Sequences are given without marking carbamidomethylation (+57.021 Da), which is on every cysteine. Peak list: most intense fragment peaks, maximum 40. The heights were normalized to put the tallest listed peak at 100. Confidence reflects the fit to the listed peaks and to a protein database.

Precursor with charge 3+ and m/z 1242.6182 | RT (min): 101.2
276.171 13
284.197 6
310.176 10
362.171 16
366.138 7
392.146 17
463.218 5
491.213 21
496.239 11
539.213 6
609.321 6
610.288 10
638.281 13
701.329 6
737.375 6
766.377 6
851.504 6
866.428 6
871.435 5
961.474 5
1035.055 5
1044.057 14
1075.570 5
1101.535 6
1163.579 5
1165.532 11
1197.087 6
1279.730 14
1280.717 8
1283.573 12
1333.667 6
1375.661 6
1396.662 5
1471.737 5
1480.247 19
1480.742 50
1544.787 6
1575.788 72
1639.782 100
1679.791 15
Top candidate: no confident match
Precursor neutral mass: 3724.833 Da

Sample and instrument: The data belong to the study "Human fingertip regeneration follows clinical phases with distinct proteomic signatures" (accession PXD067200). The material is from Homo sapiens. Conditions of this sample: material: wound fluid; clinical group: fingertip amputation wound; treatment: silicone finger cap. Proteolysis: trypsin. Recorded on Q Exactive HF.